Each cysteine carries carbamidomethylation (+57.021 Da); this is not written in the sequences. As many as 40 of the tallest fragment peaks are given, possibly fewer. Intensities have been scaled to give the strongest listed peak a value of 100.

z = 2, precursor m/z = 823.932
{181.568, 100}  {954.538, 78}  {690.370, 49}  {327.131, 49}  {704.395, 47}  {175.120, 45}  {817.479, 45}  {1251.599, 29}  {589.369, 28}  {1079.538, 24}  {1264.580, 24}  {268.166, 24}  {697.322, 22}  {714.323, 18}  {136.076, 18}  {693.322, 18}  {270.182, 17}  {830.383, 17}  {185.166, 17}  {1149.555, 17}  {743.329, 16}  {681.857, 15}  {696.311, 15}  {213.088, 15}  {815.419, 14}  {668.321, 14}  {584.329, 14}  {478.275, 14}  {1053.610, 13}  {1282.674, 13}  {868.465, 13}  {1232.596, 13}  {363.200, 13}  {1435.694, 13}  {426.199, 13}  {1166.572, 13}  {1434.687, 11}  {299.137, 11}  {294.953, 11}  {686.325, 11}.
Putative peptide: [Gln->pyro-Glu]-QGVPDNVHIDLLTSR
Confidence in the match: high, 99%
Runners-up: none found
Calculated monoisotopic mass: 1645.8424 Da
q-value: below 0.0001
Protein: E3 ubiquitin-protein ligase UBR1 (UBR1, P19812)
Position in protein: 332-346
Neutral mass: 1645.849 Da
Order not fixed by the main ion series: Q1-V3, T13-S14
Peak assignments:
{181.568, 100} [n/a]  {954.538, 78} [y(8)]  {690.370, 49} [y(12)^2]  {327.131, 49} [int PDN]  {704.395, 47} [y(6)]  {175.120, 45} [y(1)]  {817.479, 45} [y(7)]  {1251.599, 29} [n/a]  {589.369, 28} [y(5)]  {1079.538, 24} [n/a]  {1264.580, 24} [n/a]  {268.166, 24} [n/a]  {697.322, 22} [n/a]  {714.323, 18} [n/a]  {136.076, 18} [n/a]  {693.322, 18} [b(7)]  {270.182, 17} [n/a]  {830.383, 17} [b(8)]  {185.166, 17} [n/a]  {1149.555, 17} [n/a]  {743.329, 16} [n/a]  {681.857, 15} [y(12)-NH3^2]  {696.311, 15} [n/a]  {213.088, 15} [int PD]  {815.419, 14} [p-NH3^2]  {668.321, 14} [n/a]  {584.329, 14} [y(10)^2]  {478.275, 14} [n/a]  {1053.610, 13} [y(9)]  {1282.674, 13} [y(11)]  {868.465, 13} [n/a]  {1232.596, 13} [n/a]  {363.200, 13} [y(3)]  {1435.694, 13} [n/a]  {426.199, 13} [int VPDN]  {1166.572, 13} [n/a]  {1434.687, 11} [n/a]  {299.137, 11} [n/a]  {294.953, 11} [n/a]  {686.325, 11} [n/a].

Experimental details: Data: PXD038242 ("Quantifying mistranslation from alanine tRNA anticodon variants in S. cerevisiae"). The sample was taken from Saccharomyces cerevisiae. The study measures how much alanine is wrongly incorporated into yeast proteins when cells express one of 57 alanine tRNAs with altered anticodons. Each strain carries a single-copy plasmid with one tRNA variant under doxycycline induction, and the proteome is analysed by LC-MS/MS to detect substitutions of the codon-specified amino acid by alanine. Experimental condition: material: cells; medium: medium lacking leucine and uracil. Enzyme used for proteolysis: trypsin. Spectra were recorded on Orbitrap Eclipse using HCD fragmentation.